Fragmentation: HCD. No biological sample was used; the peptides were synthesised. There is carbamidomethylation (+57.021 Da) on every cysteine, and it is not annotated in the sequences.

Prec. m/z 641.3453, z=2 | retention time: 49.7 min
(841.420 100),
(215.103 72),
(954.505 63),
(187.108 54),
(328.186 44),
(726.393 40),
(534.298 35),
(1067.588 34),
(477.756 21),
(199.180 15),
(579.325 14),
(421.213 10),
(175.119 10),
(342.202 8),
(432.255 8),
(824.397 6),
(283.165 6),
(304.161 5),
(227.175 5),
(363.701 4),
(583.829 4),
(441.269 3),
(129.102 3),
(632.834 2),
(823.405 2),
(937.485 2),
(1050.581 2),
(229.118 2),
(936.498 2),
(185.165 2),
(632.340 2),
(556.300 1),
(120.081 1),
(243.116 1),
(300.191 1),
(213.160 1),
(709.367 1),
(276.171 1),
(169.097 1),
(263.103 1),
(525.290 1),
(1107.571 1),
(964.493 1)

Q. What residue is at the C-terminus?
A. That is arginine (R).

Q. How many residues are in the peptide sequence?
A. It contains 10 residues.

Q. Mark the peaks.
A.
175.12 → y1
304.16 → y2
432.26 → y3
579.33 → y4
726.39 → y5
363.70 → y5 2+
841.42 → y6
421.21 → y6 2+
954.51 → y7
477.76 → y7 2+
1067.59 → y8
534.30 → y8 2+
583.83 → y9 2+
215.10 → b2
328.19 → b3
441.27 → b4
556.30 → b5
1107.57 → b9
709.37 → y5-NH3
823.41 → y6-H2O
824.40 → y6-NH3
936.50 → y7-H2O
937.49 → y7-NH3
525.29 → y8-H2O 2+
187.11 → a2
300.19 → a3
632.34 → prec-H2O 2+
632.83 → prec-NH3 2+
185.17 → VL-CO internal
199.18 → LI-CO internal
213.16 → VL internal
227.18 → LI internal
229.12 → ID internal
263.10 → DF internal
276.17 → FK internal
342.20 → LID internal
120.08 → immonium F

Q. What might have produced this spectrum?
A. DVLIDFFKER
ID confidence: almost certain

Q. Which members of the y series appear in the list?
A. y1, y2, y3, y4, y5, y6, y7, y8 and y9.

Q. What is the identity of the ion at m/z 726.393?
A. m/z 726.393 is labelled y5, which refers to the last 5 residues (FFKER), charge 1+.

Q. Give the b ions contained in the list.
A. b2, b3, b4, b5 and b9.

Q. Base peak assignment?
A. m/z 841.420 = y6; the last 6 residues (DFFKER), charge 1+.